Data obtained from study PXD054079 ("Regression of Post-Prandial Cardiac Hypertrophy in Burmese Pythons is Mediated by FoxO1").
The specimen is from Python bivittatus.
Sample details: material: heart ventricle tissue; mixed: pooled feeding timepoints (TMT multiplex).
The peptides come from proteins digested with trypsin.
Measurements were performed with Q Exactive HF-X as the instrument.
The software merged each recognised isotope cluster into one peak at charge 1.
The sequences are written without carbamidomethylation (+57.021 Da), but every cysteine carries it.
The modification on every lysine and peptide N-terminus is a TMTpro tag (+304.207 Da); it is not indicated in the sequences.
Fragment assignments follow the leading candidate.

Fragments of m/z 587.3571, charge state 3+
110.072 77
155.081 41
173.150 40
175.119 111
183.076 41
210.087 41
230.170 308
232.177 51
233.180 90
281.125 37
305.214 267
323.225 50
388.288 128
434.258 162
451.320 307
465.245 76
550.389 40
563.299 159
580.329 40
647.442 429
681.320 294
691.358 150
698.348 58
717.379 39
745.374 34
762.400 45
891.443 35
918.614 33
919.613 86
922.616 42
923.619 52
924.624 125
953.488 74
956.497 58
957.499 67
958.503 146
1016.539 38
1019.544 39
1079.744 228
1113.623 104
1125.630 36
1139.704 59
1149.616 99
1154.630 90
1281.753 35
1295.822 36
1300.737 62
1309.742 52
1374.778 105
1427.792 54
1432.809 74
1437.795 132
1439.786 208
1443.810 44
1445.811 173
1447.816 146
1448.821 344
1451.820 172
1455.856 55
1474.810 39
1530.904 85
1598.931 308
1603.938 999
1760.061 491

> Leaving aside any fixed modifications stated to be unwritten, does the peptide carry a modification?
No reportable modification.

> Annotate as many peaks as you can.
- y1 +K, 451.320
- y2 +V, 550.389
- y3 +P, 647.442
- y4 +K, 1079.744
- y6 +TD, 1295.822
- b1 +C, 465.245
- b3 +TD, 681.320
- b4 +K, 1113.623
- b6 +PV, 1309.742
- a6, 1281.753
- precursor, 1760.061
- tag ion, 305.214

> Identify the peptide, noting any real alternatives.
CTDKPVK (prob. 0.99)